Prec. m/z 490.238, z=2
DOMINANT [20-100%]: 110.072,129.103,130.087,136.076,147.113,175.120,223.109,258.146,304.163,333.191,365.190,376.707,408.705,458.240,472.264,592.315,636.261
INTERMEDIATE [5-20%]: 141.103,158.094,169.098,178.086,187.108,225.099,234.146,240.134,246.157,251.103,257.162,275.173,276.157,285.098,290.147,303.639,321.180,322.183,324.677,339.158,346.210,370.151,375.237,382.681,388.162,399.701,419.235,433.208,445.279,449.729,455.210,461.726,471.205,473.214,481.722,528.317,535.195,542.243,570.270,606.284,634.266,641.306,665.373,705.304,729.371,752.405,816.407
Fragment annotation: y1 at 147.11 | y2 at 275.17 | y3 at 346.21 | y4 at 445.28 | y5 at 592.32 | y6 at 729.37 | y6++ at 365.19 | y7 at 816.41 | y7++ at 408.71 | b2 at 251.10 | b3 at 388.16 | b4 at 535.20 | b5 at 634.27 | b6 at 705.30 | y1-H2O at 129.10 | y1-NH3 at 130.09 | y2-H2O at 257.16 | y2-NH3 at 258.15 | y5-CH4SO at 528.32 | y6-CH4SO at 665.37 | y6-CH4SO++ at 333.19 | y7-CH4SO at 752.41 | y7-CH4SO++ at 376.71 | y7-H2O++ at 399.70 | b3-H2O at 370.15 | b5-CH4SO at 570.27 | b6-CH4SO at 641.31 | a2 at 223.11 | p-CH4SO++ at 458.24 | p-NH3++ at 481.72 | SH internal at 225.10 | HM(+15.99)VA internal at 455.21 | SHM(+15.99)V internal at 471.21 | imm. H at 110.07 | imm. Y at 136.08
Peptide matches:
  YSHM(+15.99)VAQK (99%)
PTMs: oxidation on M4
Molecular formula: C42H66N12O13S
Monoisotopic mass: 978.4593 Da
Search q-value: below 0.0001
Measured neutral mass: 978.461 Da

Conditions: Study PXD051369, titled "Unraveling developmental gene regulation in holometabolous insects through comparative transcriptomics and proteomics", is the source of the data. The sample originates from Bombyx mori. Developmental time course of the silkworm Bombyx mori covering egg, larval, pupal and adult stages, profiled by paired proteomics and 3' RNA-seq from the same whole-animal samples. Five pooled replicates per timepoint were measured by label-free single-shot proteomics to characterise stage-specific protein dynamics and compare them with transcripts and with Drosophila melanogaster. Experimental condition: material: whole animal; time: pupa, day 3 post-pupation; stage: pupa. Protein digestion was performed with trypsin. Instrument = Orbitrap Exploris 480; fragmentation = HCD.